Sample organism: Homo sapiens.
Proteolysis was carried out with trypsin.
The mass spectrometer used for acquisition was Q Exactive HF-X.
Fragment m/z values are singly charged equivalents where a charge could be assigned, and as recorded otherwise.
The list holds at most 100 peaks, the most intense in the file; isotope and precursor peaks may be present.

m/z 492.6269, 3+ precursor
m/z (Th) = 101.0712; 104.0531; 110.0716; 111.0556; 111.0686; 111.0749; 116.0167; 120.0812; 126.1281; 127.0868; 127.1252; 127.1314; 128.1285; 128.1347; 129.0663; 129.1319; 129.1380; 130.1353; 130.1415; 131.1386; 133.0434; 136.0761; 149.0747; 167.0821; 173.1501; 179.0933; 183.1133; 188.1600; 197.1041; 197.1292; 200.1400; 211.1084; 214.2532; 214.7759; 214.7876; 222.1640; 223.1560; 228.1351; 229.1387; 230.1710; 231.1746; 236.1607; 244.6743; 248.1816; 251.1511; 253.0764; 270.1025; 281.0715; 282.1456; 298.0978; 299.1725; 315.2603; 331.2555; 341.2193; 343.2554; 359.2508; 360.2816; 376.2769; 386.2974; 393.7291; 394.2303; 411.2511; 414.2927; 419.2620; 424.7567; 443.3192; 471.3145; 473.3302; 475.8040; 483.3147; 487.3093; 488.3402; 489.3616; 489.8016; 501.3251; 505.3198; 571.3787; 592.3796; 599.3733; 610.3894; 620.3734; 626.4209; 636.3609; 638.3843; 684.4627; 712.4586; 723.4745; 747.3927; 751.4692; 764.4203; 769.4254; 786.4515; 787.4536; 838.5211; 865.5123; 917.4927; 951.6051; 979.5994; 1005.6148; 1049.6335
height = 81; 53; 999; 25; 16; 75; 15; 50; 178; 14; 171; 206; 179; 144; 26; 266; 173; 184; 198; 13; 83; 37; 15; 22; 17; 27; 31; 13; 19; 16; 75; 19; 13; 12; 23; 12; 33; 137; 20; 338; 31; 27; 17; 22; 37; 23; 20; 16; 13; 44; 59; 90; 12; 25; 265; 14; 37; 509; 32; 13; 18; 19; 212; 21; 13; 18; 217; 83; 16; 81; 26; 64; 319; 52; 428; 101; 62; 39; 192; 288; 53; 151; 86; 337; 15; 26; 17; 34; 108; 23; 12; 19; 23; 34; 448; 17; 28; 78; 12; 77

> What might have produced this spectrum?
{"[TMT6plex]-LQQLQMEK[TMT6plex]": "very high, 99%"}

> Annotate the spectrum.
376.2769: y1, 230.1710: tag ion, 129.1319: reporter, 343.2554: b1, 471.3145: b2, 127.1314: reporter, 130.1415: reporter, 599.3733: b3, 130.1353: reporter, 128.1285: reporter, 126.1281: reporter, 129.1380: reporter, 127.1252: reporter, 128.1347: reporter, 505.3198: y2, 315.2603: a1, 636.3609: y3, 101.0712: Q immonium, 571.3787: a3, 104.0531: M immonium, 747.3927: y4-NH3, 231.1746: tag ion+i, 712.4586: b4, 487.3093: y2-H2O, 764.4203: y4, 443.3192: a2, 684.4627: a4, 359.2508: y1-NH3, 131.1386: reporter

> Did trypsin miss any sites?
There are none.

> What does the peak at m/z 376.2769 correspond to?
m/z 376.2769: y1, the last residue (K), charge 1+.